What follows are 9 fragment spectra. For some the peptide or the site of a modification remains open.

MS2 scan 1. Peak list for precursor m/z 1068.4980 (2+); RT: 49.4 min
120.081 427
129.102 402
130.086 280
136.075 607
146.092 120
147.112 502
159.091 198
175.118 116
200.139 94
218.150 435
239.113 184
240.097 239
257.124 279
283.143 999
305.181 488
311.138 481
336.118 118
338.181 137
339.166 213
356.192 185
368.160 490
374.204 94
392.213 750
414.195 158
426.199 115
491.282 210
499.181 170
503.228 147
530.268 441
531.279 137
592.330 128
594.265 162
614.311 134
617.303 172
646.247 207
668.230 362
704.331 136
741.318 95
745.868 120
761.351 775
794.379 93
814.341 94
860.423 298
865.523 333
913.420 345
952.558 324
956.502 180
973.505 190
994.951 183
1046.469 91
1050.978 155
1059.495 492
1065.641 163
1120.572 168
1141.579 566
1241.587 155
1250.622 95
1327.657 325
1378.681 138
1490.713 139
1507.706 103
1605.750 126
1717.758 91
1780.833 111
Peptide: QQVSWEQ[+0.9840]EFLVGSSPGGSGR
Probability: 95%
Explained intensity: 31% | Protein: Spindlin interactor and repressor of chromatin-binding protein (SPINDOC, Q9BUA3)
Explained peaks:
mz,ion
120.081,imm F
159.091,imm W
175.118,y1
239.113,b2-18
240.097,b2-17
257.124,b2
338.181,b3-18
339.166,b3-17
356.192,b3
426.199,b4-17
530.268,y6
617.303,y7
704.331,y8
741.318,b6-17
761.351,y9
860.423,y10
973.505,y11
1059.495,precursor-18^2
1120.572,y12
1507.706,y15
1780.833,y17

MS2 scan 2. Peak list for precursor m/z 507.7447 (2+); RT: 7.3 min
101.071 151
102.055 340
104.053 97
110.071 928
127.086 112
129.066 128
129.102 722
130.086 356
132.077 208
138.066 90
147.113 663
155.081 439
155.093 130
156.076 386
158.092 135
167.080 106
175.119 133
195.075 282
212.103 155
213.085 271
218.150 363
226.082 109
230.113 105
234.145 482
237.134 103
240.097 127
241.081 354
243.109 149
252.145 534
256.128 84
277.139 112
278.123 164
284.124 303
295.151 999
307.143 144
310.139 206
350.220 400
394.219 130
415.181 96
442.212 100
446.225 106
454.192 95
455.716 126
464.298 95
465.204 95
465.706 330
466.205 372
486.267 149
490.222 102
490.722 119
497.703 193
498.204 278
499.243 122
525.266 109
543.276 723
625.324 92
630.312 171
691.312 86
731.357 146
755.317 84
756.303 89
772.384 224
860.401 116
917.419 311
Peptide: PGETSPPDSK
Probability: 90%
Explained intensity: 38% | Protein: Ankycorbin (RAI14, Q9P0K7)
Explained peaks:
mz,ion
102.055,imm E
127.086,a2
129.102,y1-18
130.086,y1-17
147.113,y1
155.081,b2
234.145,y2
256.128,a3
284.124,b3
307.143,y6-17^2
310.139,internal PPD
415.181,internal ETSP
446.225,y4
454.192,b5-18
525.266,y5-18
543.276,y5
630.312,y6
731.357,y7
860.401,y8
917.419,y9

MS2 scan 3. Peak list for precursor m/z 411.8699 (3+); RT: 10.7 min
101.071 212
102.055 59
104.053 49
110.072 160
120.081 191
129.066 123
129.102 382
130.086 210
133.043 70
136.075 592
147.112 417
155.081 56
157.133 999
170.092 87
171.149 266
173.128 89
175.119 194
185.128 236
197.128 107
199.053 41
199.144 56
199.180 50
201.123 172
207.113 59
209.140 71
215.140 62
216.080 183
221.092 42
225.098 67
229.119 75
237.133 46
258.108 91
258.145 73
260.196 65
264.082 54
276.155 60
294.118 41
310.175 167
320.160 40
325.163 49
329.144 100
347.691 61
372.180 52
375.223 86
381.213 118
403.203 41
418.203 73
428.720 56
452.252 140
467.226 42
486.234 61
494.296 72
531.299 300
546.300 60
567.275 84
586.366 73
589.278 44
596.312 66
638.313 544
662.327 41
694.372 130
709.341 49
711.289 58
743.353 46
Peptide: VVDLM[+15.9949]AHM[+15.9949]ASK
Probability: 30%
Explained peaks:
mz,ion
104.053,imm M
110.072,imm H
129.102,y1-18
130.086,y1-17
147.112,y1
171.149,a2
199.144,b2
589.278,y5
596.312,y6-64
743.353,y7-64

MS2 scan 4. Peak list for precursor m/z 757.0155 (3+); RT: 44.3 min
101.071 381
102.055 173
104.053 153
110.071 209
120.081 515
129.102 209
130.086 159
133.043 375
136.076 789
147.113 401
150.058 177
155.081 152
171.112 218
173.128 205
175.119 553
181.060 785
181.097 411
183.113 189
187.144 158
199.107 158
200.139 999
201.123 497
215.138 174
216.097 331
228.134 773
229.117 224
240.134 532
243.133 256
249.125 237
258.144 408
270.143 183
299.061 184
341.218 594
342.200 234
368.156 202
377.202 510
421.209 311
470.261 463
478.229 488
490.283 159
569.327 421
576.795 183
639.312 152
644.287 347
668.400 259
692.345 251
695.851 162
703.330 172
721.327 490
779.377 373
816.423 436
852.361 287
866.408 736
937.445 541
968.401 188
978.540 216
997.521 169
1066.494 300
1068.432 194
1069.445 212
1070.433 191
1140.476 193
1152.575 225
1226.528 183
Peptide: NLLEVVSQC[+57.0215]C[+57.0215]EASSSDITEK
Probability: 99%
Explained intensity: 42% | Protein: Kinesin-like protein KIF11 (KIF11, P52732) | Termini: one end was not made by the enzyme
Explained peaks:
mz,ion
101.071,imm Q
102.055,imm E
129.102,y1-18
130.086,y1-17
133.043,imm C(cam)
147.113,y1
200.139,a2
228.134,b2
258.144,y2-18
341.218,b3
342.200,internal LEV
377.202,y3
470.261,b4
490.283,y4
569.327,b5
668.400,b6
692.345,y6
779.377,y7
866.408,y8
937.445,y9
1066.494,y10
1226.528,y11

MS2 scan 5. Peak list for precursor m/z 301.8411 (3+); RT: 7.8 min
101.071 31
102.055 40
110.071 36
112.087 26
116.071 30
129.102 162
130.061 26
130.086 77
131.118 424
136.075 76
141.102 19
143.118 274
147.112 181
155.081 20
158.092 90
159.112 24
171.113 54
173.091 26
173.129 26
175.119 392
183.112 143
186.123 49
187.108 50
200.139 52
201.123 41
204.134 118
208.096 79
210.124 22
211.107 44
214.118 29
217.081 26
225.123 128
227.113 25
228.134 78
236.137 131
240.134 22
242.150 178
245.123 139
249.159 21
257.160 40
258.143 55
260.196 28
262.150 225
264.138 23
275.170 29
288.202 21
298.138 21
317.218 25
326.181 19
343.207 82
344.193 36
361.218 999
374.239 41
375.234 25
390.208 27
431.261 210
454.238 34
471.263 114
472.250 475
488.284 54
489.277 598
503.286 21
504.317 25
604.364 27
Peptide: RESVNLGK isolated at M+1
Probability: 95%
Explained intensity: 22% | Protein: Proliferation marker protein Ki-67 (MKI67, P46013)
Explained peaks:
mz,ion
102.055,imm E
112.087,imm R-17
129.102,y1-18
130.086,y1-17
147.112,y1
159.112,y3^2
186.123,y2-18
187.108,y2-17
204.134,y2
317.218,y3
431.261,y4
454.238,b4-18
472.250,b4

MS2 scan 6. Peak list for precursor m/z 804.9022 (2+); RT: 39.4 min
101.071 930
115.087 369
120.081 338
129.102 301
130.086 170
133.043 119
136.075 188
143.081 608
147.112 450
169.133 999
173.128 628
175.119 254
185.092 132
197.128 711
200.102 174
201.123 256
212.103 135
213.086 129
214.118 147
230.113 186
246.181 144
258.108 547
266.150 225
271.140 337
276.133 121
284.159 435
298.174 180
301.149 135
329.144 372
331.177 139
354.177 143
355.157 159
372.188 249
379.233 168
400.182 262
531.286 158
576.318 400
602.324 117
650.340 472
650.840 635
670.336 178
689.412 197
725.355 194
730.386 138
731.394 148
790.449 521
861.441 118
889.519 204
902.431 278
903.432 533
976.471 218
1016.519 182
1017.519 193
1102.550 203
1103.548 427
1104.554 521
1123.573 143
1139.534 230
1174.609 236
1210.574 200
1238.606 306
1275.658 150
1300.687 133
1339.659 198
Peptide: AAQTNSM[+15.9949]VTLGC[+57.0215]LVK
Probability: 90%
Explained intensity: 29% | Termini: one end was not made by the enzyme
Explained peaks:
mz,ion
101.071,imm Q
115.087,a2
129.102,y1-18
130.086,y1-17
133.043,imm C(cam)
143.081,b2
147.112,y1
246.181,y2
271.140,b3
301.149,internal AQT
354.177,b4-18
355.157,b4-17
372.188,b4
576.318,y5
725.355,y13-17^2
790.449,y7
889.519,y8

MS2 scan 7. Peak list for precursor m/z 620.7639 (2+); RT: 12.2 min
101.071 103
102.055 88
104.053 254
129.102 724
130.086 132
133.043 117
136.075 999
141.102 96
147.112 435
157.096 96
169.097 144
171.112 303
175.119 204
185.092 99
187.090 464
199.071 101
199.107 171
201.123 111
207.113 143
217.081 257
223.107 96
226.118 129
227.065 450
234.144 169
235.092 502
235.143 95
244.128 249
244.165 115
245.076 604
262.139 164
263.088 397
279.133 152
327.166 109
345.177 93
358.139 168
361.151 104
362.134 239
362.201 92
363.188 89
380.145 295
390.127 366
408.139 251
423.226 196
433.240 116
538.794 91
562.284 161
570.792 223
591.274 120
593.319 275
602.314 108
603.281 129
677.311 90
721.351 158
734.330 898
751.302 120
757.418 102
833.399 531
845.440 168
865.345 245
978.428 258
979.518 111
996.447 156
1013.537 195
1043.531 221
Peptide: MMLNC[+57.0215]SENNK
Probability: 90%
Explained intensity: 29% | Protein: Kinesin-like protein KIF11 (KIF11, P52732) | Termini: one end was not made by the enzyme
Explained peaks:
mz,ion
102.055,imm E
104.053,imm M
129.102,y1-18
130.086,y1-17
133.043,imm C(cam)
147.112,y1
235.092,a2
244.128,y2-17
245.076,b2-18
263.088,b2
591.274,y5
751.302,y6
865.345,y7
978.428,y8

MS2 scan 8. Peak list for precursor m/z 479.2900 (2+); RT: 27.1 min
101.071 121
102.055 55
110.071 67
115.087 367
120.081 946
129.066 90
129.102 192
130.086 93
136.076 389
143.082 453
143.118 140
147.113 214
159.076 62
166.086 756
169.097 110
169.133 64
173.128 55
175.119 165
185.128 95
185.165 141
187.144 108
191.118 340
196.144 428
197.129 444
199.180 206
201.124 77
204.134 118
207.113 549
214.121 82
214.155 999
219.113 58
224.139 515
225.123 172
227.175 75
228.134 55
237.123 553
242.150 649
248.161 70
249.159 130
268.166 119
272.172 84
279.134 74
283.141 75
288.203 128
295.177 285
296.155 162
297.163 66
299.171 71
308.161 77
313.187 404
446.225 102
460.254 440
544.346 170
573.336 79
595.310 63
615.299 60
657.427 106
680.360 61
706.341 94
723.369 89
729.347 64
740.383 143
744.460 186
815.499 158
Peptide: AAASIANIVK
Probability: 85%
Explained intensity: 15% | Protein: T-complex protein 1 subunit alpha (TCP1, P17987) | Termini: one end was not made by the enzyme
Explained peaks:
mz,ion
115.087,a2
129.102,y1-18
130.086,y1-17
143.082,b2
147.113,y1
214.121,b3
283.141,b4-18
544.346,y5
657.427,y6
744.460,y7
815.499,y8

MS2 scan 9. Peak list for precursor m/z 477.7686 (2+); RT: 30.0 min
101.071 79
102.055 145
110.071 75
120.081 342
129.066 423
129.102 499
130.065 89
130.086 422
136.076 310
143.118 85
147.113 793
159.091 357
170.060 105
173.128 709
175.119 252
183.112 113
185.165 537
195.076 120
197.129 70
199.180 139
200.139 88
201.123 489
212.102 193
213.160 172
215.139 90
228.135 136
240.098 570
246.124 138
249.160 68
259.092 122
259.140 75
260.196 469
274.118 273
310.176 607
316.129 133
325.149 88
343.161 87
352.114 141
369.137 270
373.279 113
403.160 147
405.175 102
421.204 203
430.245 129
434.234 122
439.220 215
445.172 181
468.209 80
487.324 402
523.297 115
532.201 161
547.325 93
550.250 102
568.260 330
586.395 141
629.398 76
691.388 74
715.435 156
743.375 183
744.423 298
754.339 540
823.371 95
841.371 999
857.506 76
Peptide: E[-18.0106]QEVNILK
Probability: 85%
Explained intensity: 31% | Protein: Myosin-9 (MYH9, P35579)
Explained peaks:
mz,ion
101.071,imm Q
102.055,imm E
129.102,y1-18
130.086,y1-17
147.113,y1
212.102,a2
240.098,b2
260.196,y2
325.149,internal EVN-18
343.161,internal EVN
352.114,b3-17
369.137,b3
373.279,y3
468.209,b4
487.324,y4
586.395,y5
715.435,y6

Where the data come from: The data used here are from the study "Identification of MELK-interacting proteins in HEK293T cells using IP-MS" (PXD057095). Source organism: Homo sapiens. Sample details: strain: HEK293T; material: cell lysate; extract: anti-FLAG immunoprecipitate, 3×FLAG peptide eluate; time: 48 h after transfection. Proteins were cut into peptides with trypsin. Recorded with HCD fragmentation (instrument: Q Exactive HF).